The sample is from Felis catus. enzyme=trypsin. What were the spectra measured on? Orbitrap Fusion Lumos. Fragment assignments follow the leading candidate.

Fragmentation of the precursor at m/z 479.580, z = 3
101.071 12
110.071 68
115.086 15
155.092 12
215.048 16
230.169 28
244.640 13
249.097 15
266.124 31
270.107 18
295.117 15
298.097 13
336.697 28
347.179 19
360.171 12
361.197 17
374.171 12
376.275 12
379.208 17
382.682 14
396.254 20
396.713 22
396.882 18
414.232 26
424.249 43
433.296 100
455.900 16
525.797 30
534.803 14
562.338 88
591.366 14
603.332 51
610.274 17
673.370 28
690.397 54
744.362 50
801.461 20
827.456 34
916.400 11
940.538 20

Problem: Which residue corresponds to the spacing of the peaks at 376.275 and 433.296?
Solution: The two peaks differ by 57.021; this matches glycine (G), residue mass 57.021.

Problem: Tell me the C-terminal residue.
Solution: That is lysine (K).

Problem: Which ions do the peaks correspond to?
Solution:
m/z 433.296: y2
m/z 562.338: y3
m/z 110.071: imm H
m/z 690.397: y4
m/z 603.332: y8++
m/z 827.456: y5
m/z 266.124: internal-HQ
m/z 525.797: y7-H2O++
m/z 336.697: y4-H2O++
m/z 230.169: cleaved tag
m/z 673.370: y4-NH3
m/z 414.232: y5++
m/z 940.538: y6
m/z 610.274: b5
m/z 379.208: internal-HQL
m/z 455.900: y9+++
m/z 249.097: b4++
m/z 534.803: y7++
m/z 298.097: internal-C[Carbamidomethyl]H
m/z 374.171: b6++
m/z 376.275: y1
m/z 101.071: imm Q

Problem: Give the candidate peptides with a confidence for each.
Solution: AC[Carbamidomethyl]HQLHQEGK[TMT6plex] (prob. 0.99)